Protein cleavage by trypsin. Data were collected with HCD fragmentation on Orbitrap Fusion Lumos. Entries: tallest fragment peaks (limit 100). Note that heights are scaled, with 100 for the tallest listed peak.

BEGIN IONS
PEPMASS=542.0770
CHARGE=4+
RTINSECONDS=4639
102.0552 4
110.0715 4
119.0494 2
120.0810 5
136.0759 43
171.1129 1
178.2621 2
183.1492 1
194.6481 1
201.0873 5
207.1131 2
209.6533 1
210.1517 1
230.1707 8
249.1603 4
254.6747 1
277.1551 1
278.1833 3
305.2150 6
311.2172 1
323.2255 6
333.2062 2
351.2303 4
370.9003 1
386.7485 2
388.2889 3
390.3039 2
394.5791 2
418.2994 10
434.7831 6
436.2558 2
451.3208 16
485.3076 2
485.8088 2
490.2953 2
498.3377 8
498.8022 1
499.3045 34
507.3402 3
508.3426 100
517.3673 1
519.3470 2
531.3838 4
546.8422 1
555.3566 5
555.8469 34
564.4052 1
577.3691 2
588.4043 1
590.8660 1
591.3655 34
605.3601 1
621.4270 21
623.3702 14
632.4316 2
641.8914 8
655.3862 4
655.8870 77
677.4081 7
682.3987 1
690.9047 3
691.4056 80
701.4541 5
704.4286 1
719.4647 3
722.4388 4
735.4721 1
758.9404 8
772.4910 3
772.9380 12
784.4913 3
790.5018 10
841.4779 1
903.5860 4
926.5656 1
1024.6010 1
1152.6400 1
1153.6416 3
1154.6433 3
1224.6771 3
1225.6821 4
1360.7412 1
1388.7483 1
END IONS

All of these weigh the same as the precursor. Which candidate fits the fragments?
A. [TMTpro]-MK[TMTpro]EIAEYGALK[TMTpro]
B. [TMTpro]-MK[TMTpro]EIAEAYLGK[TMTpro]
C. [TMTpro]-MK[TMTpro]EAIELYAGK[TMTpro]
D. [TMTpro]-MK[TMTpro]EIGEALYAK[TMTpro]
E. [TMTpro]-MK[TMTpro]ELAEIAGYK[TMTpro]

Choose B, [TMTpro]-MK[TMTpro]EIAEAYLGK[TMTpro].

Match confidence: secure
Fragment ions: 102.0552 [E immonium]; 136.0759 [Y immonium]; 171.1129 [int(LG)]; 201.0873 [int(AE)]; 249.1603 [int(YL-CO)]; 254.6747 [y2++]; 277.1551 [int(YL)]; 305.2150 [whole tag]; 311.2172 [y3++]; 434.7831 [b2++]; 436.2558 [b1]; 451.3208 [y1]; 490.2953 [b3-H2O++]; 499.3045 [b3++]; 508.3426 [y2]; 546.8422 [b4-H2O++]; 555.8469 [b4++]; 591.3655 [b5++]; 621.4270 [y3]; 655.8870 [b6++]; 682.3987 [b7-H2O++]; 691.4056 [b7++]; 722.4388 [prec+++]; 772.9380 [b8++]; 784.4913 [y4]